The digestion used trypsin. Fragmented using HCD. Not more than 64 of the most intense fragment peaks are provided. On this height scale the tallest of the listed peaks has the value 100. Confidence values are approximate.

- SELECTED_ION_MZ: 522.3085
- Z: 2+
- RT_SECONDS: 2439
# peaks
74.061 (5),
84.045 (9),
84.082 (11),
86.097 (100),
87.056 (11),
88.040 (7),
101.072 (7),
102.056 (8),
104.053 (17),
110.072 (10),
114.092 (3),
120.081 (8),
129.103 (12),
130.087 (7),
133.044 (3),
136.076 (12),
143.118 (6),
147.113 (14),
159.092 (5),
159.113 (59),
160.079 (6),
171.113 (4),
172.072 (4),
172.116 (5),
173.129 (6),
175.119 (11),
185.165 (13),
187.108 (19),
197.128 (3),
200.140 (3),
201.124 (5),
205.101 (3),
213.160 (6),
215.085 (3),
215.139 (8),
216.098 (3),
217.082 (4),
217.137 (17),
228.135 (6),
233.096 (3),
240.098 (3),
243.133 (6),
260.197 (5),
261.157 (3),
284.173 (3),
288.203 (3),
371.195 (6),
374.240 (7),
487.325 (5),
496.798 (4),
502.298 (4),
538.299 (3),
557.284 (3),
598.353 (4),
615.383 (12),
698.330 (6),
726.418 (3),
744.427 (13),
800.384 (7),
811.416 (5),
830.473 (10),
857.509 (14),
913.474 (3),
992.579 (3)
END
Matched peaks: [(147.113, "y1 +K"), (260.197, "y2 +L"), (374.240, "y3 +N"), (487.325, "y4 +L"), (615.383, "y5 +Q"), (744.427, "y6 +E"), (857.509, "y7 +I"), (187.108, "b2 +SV"), (129.103, "y1-H2O"), (130.087, "y1-NH3"), (598.353, "y5-NH3"), (726.418, "y6-H2O"), (159.113, "a2"), (185.165, "VI-CO internal"), (200.140, "LN-CO internal"), (213.160, "VI internal"), (215.139, "IE-CO internal"), (228.135, "LN internal"), (243.133, "IE internal"), (371.195, "IEQ internal"), (84.045, "E-H2O immonium"), (84.082, "K-NH3 immonium"), (86.097, "L/I immonium"), (87.056, "N immonium"), (101.072, "Q immonium"), (102.056, "E immonium")]
Peptide candidates:
  SVIEQLNLK (confidence 0.99)
PTMs: none; Calculated monoisotopic mass: 1042.6023 Da; Precursor mass error: +0.2 ppm; Matched intensity: 64%; Bonds covered: 7 of 8; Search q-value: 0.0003; Measured neutral mass: 1042.602 Da; Stretches of unproven order: S1-V2